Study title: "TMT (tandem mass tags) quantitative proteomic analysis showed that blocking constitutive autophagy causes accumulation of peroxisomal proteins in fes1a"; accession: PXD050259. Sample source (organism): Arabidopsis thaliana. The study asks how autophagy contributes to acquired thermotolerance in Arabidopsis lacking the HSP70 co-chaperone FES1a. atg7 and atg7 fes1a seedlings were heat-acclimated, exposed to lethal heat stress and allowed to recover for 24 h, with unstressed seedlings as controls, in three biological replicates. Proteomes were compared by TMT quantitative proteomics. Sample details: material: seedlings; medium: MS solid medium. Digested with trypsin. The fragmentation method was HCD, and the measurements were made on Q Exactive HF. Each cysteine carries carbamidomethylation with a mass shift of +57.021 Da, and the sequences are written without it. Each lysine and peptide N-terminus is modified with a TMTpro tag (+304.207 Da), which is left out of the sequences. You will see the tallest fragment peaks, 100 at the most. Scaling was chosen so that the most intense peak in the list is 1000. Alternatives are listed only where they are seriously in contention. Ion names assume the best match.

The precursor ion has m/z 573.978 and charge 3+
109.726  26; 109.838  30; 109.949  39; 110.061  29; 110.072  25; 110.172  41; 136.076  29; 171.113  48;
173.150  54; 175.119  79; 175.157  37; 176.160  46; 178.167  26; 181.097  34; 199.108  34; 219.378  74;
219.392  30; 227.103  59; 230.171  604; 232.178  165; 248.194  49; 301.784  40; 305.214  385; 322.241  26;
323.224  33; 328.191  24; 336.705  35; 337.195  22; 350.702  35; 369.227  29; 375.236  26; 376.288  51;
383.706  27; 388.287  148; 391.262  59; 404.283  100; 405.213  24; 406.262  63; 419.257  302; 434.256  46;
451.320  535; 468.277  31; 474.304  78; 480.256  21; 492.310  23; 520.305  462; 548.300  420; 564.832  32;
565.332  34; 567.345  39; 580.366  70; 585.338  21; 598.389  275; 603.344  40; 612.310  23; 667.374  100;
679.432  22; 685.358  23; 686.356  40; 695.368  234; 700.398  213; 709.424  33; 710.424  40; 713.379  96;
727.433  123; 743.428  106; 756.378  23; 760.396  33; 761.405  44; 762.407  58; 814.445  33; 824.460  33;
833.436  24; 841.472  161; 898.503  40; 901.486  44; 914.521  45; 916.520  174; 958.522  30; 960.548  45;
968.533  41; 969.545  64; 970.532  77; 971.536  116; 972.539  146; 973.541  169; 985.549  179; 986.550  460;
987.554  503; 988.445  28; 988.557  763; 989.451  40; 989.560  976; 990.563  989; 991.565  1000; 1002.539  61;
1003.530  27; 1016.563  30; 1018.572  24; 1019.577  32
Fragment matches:
175.119	y1 +R
375.236	y3 +SI
474.304	y4 +V
603.344	y5 +E
700.398	y6 +P
350.702	y6 2+
814.445	y7 +N
901.486	y8 +S
1002.539	y9 +T
406.262	b1 +T
520.305	b2 +N
585.338	y5-H2O
492.310	a2
305.214	intact tag
Best match: TNPTTSNPEVSIR
Reliability: good, 90%
PTMs: only the fixed ones
Calculated mass: 1718.9124 Da
Cleavages seen: 10 of 12
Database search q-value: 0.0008
From protein: ATP synthase subunit beta, chloroplastic (atpB, P19366)
Protein positions: 3-15
Protein's organism: Arabidopsis thaliana
Stretches of unproven order: P3-T4, S11-I12